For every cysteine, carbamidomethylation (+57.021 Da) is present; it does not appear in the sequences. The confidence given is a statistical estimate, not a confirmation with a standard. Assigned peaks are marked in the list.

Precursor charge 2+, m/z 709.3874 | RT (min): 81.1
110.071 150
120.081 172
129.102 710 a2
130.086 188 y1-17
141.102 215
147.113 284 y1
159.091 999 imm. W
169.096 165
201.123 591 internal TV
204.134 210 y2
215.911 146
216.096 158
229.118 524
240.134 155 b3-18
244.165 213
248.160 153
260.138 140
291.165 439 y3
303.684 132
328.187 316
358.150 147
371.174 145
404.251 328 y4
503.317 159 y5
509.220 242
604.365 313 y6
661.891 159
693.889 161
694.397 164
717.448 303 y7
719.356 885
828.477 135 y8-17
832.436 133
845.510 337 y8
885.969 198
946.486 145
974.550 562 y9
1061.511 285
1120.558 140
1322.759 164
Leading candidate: VGTWEQLTVLSGK
Match confidence: near certain, 99%
Runners-up: none
Modifications: none
Elemental formula: C64H104N16O20
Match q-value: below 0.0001
From protein: SAM-dependent methyltransferase TehB (tehB, A0AAX1K4Z2)
Position in protein: 36-48
Observed mass: 1416.760 Da
Order not fixed by the main ion series: V1-W4
Further peaks fit a co-eluting peptide: NGWDNLPICMAK [z=2] - b3 at 358.150 | y4 at 509.220 | y6 at 719.356 | y7 at 832.436 | y8 at 946.486 | y9 at 1061.511

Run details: The sample analysed here came from Streptococcus mutans serotype C. Experimental condition: material: cytoplasmic membrane; medium: Terleckyj defined medium; genotype: wild type. The digesting enzyme was trypsin. The instrument in this experiment was Q Exactive HF.